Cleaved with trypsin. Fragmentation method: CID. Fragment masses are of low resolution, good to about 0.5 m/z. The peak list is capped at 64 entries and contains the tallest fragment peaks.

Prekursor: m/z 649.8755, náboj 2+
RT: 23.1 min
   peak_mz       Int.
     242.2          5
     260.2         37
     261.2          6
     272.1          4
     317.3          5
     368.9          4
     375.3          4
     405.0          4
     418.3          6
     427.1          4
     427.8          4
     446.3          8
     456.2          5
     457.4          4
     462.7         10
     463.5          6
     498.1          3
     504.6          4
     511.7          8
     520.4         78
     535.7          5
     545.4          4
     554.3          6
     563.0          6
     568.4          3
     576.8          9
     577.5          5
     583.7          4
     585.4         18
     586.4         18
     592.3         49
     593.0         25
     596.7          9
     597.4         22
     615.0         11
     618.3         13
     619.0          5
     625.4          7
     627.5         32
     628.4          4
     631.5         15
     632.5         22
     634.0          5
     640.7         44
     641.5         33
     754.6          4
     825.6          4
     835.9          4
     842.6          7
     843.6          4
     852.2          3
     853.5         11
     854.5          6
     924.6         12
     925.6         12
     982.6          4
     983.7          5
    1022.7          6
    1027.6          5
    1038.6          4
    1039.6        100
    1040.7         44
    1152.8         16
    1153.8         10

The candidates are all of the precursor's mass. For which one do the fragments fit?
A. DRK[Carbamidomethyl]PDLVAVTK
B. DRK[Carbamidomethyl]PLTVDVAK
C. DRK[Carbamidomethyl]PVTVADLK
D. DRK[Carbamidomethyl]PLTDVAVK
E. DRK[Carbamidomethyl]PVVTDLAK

C (DRK[Carbamidomethyl]PVTVADLK). Matched fragment ions of the b and y series: 9 for A, 11 for B, 19 for C, 11 for D and 11 for E.

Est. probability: 0.90
Peak annotations:
y_2: 260.2
y_3: 375.3
y_4: 446.3
y_5: 545.4
y_8: 842.6
y_9: 1027.6
y_10 2+: 592.3
b_2: 272.1
b_4: 554.3
b_6: 754.6
b_7: 853.5
b_8: 924.6
b_9: 1039.6
b_9 2+: 520.4
b_10: 1152.8
b_10 2+: 576.8
y_2-H2O: 242.2
a_5: 625.4
p-H2O 2+: 640.7
y_8 13C: 843.6
b_7 13C: 854.5
b_9 13C: 1040.7
b_10 13C: 1153.8